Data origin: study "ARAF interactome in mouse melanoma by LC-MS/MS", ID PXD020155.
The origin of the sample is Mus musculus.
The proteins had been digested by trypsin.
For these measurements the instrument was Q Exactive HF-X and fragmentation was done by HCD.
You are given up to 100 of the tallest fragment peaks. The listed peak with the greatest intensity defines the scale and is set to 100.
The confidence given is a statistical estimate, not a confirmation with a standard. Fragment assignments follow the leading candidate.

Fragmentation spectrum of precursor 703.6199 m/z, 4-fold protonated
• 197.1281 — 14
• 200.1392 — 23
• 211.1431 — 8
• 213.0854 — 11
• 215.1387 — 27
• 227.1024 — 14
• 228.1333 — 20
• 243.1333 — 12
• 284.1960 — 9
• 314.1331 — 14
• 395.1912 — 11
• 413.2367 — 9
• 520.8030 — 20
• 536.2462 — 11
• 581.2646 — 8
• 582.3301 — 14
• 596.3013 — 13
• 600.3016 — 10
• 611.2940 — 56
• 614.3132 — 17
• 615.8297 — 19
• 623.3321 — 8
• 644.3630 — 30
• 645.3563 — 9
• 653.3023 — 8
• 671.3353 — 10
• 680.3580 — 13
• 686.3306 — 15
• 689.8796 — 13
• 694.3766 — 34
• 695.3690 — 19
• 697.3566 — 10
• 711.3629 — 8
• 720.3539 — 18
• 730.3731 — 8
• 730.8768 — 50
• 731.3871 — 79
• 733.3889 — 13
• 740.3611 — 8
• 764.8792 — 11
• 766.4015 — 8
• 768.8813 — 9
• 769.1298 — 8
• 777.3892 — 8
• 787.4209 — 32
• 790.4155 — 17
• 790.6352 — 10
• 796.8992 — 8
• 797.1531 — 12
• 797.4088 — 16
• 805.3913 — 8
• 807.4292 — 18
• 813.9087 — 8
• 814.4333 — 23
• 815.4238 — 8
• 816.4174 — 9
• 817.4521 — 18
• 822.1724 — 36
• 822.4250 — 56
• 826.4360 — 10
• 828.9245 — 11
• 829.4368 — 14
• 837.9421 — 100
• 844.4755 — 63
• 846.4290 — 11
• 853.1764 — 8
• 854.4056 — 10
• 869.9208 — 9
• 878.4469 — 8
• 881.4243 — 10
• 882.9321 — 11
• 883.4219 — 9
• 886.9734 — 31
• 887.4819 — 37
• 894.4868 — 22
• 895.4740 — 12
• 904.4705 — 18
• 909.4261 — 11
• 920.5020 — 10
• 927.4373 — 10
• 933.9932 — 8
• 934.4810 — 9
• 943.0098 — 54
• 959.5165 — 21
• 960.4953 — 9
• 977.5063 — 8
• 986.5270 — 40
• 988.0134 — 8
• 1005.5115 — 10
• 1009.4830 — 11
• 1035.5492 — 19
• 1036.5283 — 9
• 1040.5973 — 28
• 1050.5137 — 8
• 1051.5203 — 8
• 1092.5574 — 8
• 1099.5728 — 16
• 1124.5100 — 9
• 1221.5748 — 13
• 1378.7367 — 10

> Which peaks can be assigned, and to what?
200.14	y2-H2O
284.20	b3
314.13	internal-PES
413.24	b4
596.30	b6-H2O
600.30	y6
614.31	b6
615.83	y11 2+
680.36	y12 2+
711.36	b7
730.88	y13 2+
733.39	y20 3+
787.42	y14 2+
797.41	y8-NH3
814.43	y8
828.92	y15-H2O 2+
829.44	y15-NH3 2+
837.94	y15 2+
894.49	y16 2+
909.43	b9-H2O
927.44	b9
933.99	y17-H2O 2+
934.48	y17-NH3 2+
943.01	y17 2+
977.51	y18-H2O 2+
986.53	y18 2+
1099.57	y20 2+

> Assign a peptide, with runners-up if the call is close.
AVLESNPESPITITEPYRTLSGHTAK
Estimated probability: 0.99
Likely also present: TLVNKEEPPKELPPAEPVLSPLEGTK [z=4] - b2 215.14, y6 644.36, y7 731.39, y8 844.48, y10 1040.60